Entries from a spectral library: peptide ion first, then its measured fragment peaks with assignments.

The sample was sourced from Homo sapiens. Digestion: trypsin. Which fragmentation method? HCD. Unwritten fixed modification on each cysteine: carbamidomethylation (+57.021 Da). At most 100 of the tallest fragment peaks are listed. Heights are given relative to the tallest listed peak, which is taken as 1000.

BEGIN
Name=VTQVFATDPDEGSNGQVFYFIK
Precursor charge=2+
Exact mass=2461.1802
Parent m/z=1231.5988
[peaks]
	175.119(31)
	177.860(30)
	177.971(24)
	178.310(27)
	178.316(118)
	183.113(69) <b2-H2O>
	200.139(53) <int QV-CO>
	201.123(38) <b2>
	219.113(29) <int FA>
	228.134(69) <int QV>
	230.114(83) <int TQ>
	247.144(50) <int VF>
	260.197(62) <y2>
	311.140(25) <int FY>
	311.172(366) <b3-H2O>
	313.151(37)
	318.182(57) <int VFA>
	329.183(471) <b3>
	346.213(25)
	355.198(32)
	358.177(36)
	375.203(29) <int QVF>
	384.683(38)
	399.152(26) <int PDEG>
	400.257(98) <a4>
	401.219(39)
	407.266(146) <y3>
	410.241(22) <b4-H2O>
	417.251(26)
	419.230(27) <int VFAT>
	428.251(335) <b4>
	429.214(32)
	435.189(35) <int FATD>
	446.240(21) <int QVFA>
	458.241(38)
	460.220(23)
	476.252(95) <int TQVF>
	500.289(24)
	512.251(27)
	516.246(22)
	519.296(23)
	529.278(72)
	530.298(28)
	534.257(42)
	547.289(97)
	547.325(62) <a5>
	557.310(48) <b5-H2O>
	558.293(24) <b5-NH3>
	570.330(138) <y4>
	575.320(142) <b5>
	601.336(44)
	611.320(26)
	612.316(23)
	618.362(33) <a6>
	628.346(59) <b6-H2O>
	629.331(38) <b6-NH3>
	630.327(59) <y11^2+>
	646.357(160) <b6>
	662.315(26)
	711.385(23)
	717.398(233) <y5>
	729.395(103) <b7-H2O>
	747.406(54) <b7>
	763.362(26)
	768.359(119)
	785.309(29)
	800.888(89) <y14^2+>
	816.467(89) <y6>
	844.421(75) <b8-H2O>
	862.433(64) <b8>
	884.379(55)
	898.397(32)
	944.524(26) <y7>
	1001.548(77) <y8>
	1008.972(30) <y18-H2O^2+>
	1017.979(22) <y18^2+>
	1031.445(25)
	1114.454(43)
	1115.591(69) <y9>
	1194.509(29)
	1202.622(54) <y10>
	1205.575(23)
	1243.603(23)
	1243.933(34)
	1259.644(198) <y11>
	1319.561(24)
	1341.575(23)
	1370.679(31) <y12-H2O>
	1388.687(108) <y12>
	1454.660(48)
	1503.715(43) <y13>
	1582.756(35) <y14-H2O>
	1583.750(67) <y14-NH3>
	1600.767(1000) <y14>
	1698.776(27) <y15-NH3>
	1715.795(241) <y15>
	1799.827(28) <y16-NH3>
	1816.842(237) <y16>
	1869.871(38) <y17-H2O>
	1887.879(172) <y17>
END
Probability correct: 99%

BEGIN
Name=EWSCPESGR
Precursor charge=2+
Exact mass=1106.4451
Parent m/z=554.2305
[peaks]
	105.066(43)
	129.103(16)
	130.065(108)
	132.081(22)
	133.043(86) <imm C(cam)>
	139.051(17)
	157.061(98)
	159.092(32) <imm W>
	159.113(19)
	175.119(22) <y1>
	187.087(28)
	189.087(10)
	199.108(12) <int PE-CO>
	200.103(11)
	202.065(14)
	213.033(18)
	220.076(23) <int SC-CO>
	227.103(17) <int PE>
	232.141(27) <y2>
	248.071(60) <int SC>
	268.093(13)
	270.124(104)
	273.138(67) <y5^2+>
	280.109(42)
	288.135(147) <a2>
	298.119(215) <b2-H2O>
	316.130(49) <b2>
	319.173(110) <y3>
	344.149(17) <y6-H2O^2+>
	353.154(80) <y6^2+>
	357.157(13)
	367.141(19)
	384.168(82)
	385.152(58) <b3-H2O>
	396.670(10) <y7^2+>
	402.178(51)
	403.162(11) <b3>
	436.163(43)
	448.216(42) <y4>
	460.219(13)
	460.720(35)
	481.197(12) <y8-NH3^2+>
	499.177(21)
	509.248(11)
	527.172(17)
	527.259(18) <y5-H2O>
	528.243(24) <y5-NH3>
	545.183(15) <b4-H2O>
	545.269(1000) <y5>
	664.346(10)
	688.274(11) <y6-NH3>
	689.384(10)
	705.300(194) <y6>
	721.328(12)
	722.330(14)
	726.373(10)
	774.321(19) <y7-H2O>
	792.332(656) <y7>
	823.379(15)
	879.428(16)
	891.423(21)
	920.431(24)
	942.375(28)
	948.447(11)
	960.386(10)
END
Probability correct: 99%

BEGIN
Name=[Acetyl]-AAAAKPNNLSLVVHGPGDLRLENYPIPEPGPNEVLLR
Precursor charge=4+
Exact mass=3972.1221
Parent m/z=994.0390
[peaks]
	175.119(58) <y1>
	178.310(50)
	178.316(237)
	185.093(131) <b2>
	200.140(119) <int AK>
	214.119(212) <int AAA>
	227.103(82) <int PE>
	228.135(70) <b5^2+>
	256.130(512) <b3>
	299.209(46)
	327.167(324) <b4>
	327.204(169)
	441.247(43)
	481.758(89) <b10-H2O^2+>
	490.764(78) <b10^2+>
	497.789(548) <y9^2+>
	538.300(241) <b11-H2O^2+>
	547.306(60) <b11^2+>
	596.840(143) <b12^2+>
	610.837(338) <y11^2+>
	700.907(43)
	714.904(317) <b14^2+>
	731.878(49)
	743.415(297) <b15^2+>
	770.892(77)
	781.409(41)
	794.434(44)
	827.913(41)
	842.082(43)
	848.085(178)
	848.460(63) <b24^3+>
	848.787(218)
	877.966(214) <b18^2+>
	880.805(144) <b25^3+>
	886.433(47)
	894.808(160) <y24^3+>
	909.166(49)
	913.004(45)
	913.490(78)
	918.499(620) <b26^3+>
	927.830(41) <y25^3+>
	948.270(41)
	948.519(46)
	962.509(105) <b10-H2O>
	966.280(64)
	966.533(46)
	971.519(59)
	972.522(70)
	974.543(47)
	980.520(73) <b10>
	989.539(50) <precursor-H2O^4+>
	989.789(123) <precursor-NH3^4+>
	990.039(190) <precursor-NH3^4+ isotope>
	990.288(173) <precursor-NH3^4+ 2nd isotope>
	1031.564(52)
	1045.015(116)
	1093.601(108) <b11>
	1094.546(63)
	1110.116(351) <y19^2+>
	1121.116(45)
	1123.613(48) <y10>
	1150.116(90)
	1158.577(104)
	1168.296(73)
	1173.634(595) <y32^3+>
	1192.670(89) <b12>
	1216.332(107) <y33^3+>
	1220.667(993) <y11>
	1223.097(55)
	1227.648(127)
	1240.010(74) <y34^3+>
	1240.345(197) <y34^3+ isotope>
	1244.667(385) <y22^2+>
	1262.619(80)
	1263.670(78)
	1271.624(1000)
	1272.674(139)
	1273.177(801) <y23^2+>
	1291.741(229) <b13>
	1300.669(62)
	1315.599(60)
	1325.688(47)
	1328.646(241)
	1341.707(459) <y24^2+>
	1363.243(68)
	1377.244(387) <b26^2+>
	1391.240(148) <y25^2+>
	1430.803(87) <y13>
	1441.277(103)
	1490.292(96) <b28^2+>
	1540.792(46)
	1541.334(44)
END
Probability correct: 99%

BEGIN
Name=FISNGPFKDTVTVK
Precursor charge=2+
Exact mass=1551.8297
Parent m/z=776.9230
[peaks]
	130.087(135) <y1-NH3>
	136.076(102)
	147.113(318) <y1>
	148.513(50)
	169.134(223)
	173.129(57) <int IS-CO>
	175.119(65)
	178.309(63)
	178.316(370)
	201.124(92) <int IS>
	215.140(56)
	217.137(393)
	233.165(670) <a2>
	245.132(440)
	246.182(204) <y2>
	249.161(55)
	261.160(277) <b2>
	282.182(79)
	347.230(240) <y3>
	348.193(103) <b3>
	358.217(70)
	452.221(219)
	490.249(47)
	501.755(53)
	519.258(58) <b5>
	546.310(141) <y10^2+>
	547.347(175) <y5>
	561.337(58)
	576.295(47)
	603.332(180) <y11^2+>
	625.343(64)
	637.843(70) <y12-H2O^2+>
	638.335(129) <y12-NH3^2+>
	645.333(142)
	646.848(882) <y12^2+>
	657.664(49)
	662.374(100) <y6>
	695.359(128) <b13-NH3^2+>
	695.692(136)
	700.370(259)
	700.704(231)
	701.039(106)
	703.390(196) <y13^2+>
	706.390(284)
	714.380(84)
	732.370(252)
	745.388(61)
	746.351(53) <b7-NH3>
	754.912(51)
	755.416(84)
	759.410(69)
	767.919(283) <precursor-H2O^2+>
	790.404(233)
	790.469(80) <y7>
	831.427(51)
	839.937(304)
	870.449(48)
	871.450(73)
	888.485(56)
	895.952(95)
	903.435(319)
	904.454(513)
	921.944(73)
	922.445(93)
	927.480(70)
	929.967(136)
	935.465(52)
	936.466(55)
	976.988(53)
	977.481(132)
	979.494(106)
	985.990(1000)
	1001.524(135)
	1006.502(162) <b9>
	1021.527(47)
	1029.501(53)
	1033.518(60)
	1034.025(83)
	1034.518(143)
	1034.592(272) <y9>
	1042.532(759)
	1047.511(60)
	1050.050(102)
	1091.614(292) <y10>
	1093.549(58)
	1107.549(66) <b10>
	1108.053(203)
	1135.560(120)
	1146.582(91)
	1151.583(65)
	1188.623(74)
	1202.622(56)
	1205.656(114) <y11>
	1206.623(163) <b11>
	1275.663(174) <y12-NH3>
	1289.657(147) <b12-H2O>
	1292.687(575) <y12>
	1307.668(140) <b12>
	1388.731(54) <b13-H2O>
	1406.735(135) <b13>
END
Probability correct: 99%

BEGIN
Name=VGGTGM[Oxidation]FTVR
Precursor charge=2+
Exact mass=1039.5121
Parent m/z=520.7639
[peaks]
	104.604(22)
	120.081(44) <imm F>
	129.066(23)
	129.102(105) <a2>
	131.082(46) <int GT-CO>
	136.076(100)
	147.113(19)
	149.045(32)
	157.097(257) <b2>
	159.077(59) <int GT>
	159.092(31)
	167.056(97)
	168.055(22)
	170.093(33)
	175.119(180) <y1>
	178.315(86)
	187.144(32)
	188.103(23)
	198.088(44) <int GGT-H2O>
	199.181(117)
	214.119(133) <b3>
	216.098(46) <int GGT>
	223.064(33)
	227.176(35)
	239.095(22)
	240.098(37)
	249.160(24)
	255.109(26)
	269.161(42)
	270.145(19)
	274.188(66) <y2>
	275.646(34)
	281.052(26)
	287.172(36) <a4>
	297.156(68) <b4-H2O>
	299.062(249)
	301.060(96)
	302.114(24)
	314.147(29)
	315.167(52) <b4>
	319.141(35)
	331.685(23) <y6-CH4SO^2+>
	335.174(35) <y5^2+>
	344.977(25)
	345.977(44)
	359.029(25)
	360.030(41)
	363.684(44) <y6^2+>
	373.204(22)
	375.236(150) <y3>
	401.715(55)
	403.231(24)
	404.233(25)
	405.203(114) <y7-H2O^2+>
	410.720(43) <y8-CH4SO^2+>
	414.209(115) <y7^2+>
	415.037(31)
	416.038(78)
	417.036(51)
	424.709(65)
	430.226(59)
	433.714(258) <y8-H2O^2+>
	439.231(40) <y9-CH4SO^2+>
	440.211(20)
	442.720(48) <y8^2+>
	453.220(65)
	462.225(437) <y9-H2O^2+>
	470.755(28)
	471.230(80) <y9^2+>
	479.760(48)
	488.765(24) <precursor-CH4SO^2+>
	489.747(21)
	502.754(50)
	511.759(162) <precursor-H2O^2+>
	517.318(27)
	591.310(19)
	595.309(23)
	605.342(54) <y5-CH4SO>
	617.362(21)
	618.366(39)
	627.383(21)
	639.310(23)
	662.363(235) <y6-CH4SO>
	669.340(142) <y5>
	680.864(67)
	726.361(614) <y6>
	749.329(20) <b8-H2O>
	763.407(71) <y7-CH4SO>
	781.430(38)
	782.432(72)
	813.376(67)
	820.432(178) <y8-CH4SO>
	827.408(132) <y7>
	859.444(54)
	866.419(34)
	877.454(437) <y9-CH4SO>
	884.430(349) <y8>
	895.432(19)
	923.441(120) <y9-H2O>
	941.452(1000) <y9>
END
Probability correct: 99%